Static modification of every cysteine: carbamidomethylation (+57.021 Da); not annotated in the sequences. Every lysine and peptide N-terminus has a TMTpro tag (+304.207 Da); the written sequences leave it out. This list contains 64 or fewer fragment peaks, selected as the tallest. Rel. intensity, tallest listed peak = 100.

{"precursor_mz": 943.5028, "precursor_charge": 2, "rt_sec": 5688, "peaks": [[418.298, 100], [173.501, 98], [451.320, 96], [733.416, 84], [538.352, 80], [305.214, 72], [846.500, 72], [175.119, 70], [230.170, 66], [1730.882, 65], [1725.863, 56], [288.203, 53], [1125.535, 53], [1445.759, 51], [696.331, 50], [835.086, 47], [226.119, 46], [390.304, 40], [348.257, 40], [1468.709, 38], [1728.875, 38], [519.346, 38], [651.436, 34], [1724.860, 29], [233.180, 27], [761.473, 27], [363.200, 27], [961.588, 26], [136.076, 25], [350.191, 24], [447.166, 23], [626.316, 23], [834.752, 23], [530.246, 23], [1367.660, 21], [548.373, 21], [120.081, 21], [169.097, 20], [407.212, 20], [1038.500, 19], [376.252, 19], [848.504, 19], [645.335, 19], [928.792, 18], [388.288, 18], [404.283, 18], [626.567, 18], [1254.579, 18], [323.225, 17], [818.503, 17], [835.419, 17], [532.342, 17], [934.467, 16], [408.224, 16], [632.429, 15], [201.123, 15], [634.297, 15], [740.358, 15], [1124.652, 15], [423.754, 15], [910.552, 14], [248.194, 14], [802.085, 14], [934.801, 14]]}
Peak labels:
mz,ion
418.30,b1
305.21,intact tag
175.12,y1
1125.54,y9
390.30,a1
1468.71,y12
519.35,b2
761.47,b4
961.59,b6
136.08,imm. Y
447.17,y3-17
1367.66,y11
1038.50,y8
848.50,b5
1254.58,y10
632.43,b3
634.30,y5
1124.65,b7
Peptide candidates:
#1 LTLESLYQAVCER (secure)
PTMs: only the fixed ones
Chemical formula: C76[13C]7H137N19[15N]2O26S
Calculated mass: 1884.9940 Da
Matched intensity: 29%
Bond coverage: 9 of 12
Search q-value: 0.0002
Neutral mass: 1884.991 Da
Apparently also in the isolation window: VGASNLPAGISLPASANLLLSTDSTR (3+), giving y3 363.20, b3 532.34, b5 733.42, b6 846.50, y14 1445.76

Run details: Sample organism: Rattus norvegicus. The sample: material: whole brain. Protein cleavage by trypsin. The measurements used Orbitrap Fusion as the mass spectrometer and HCD for fragmentation.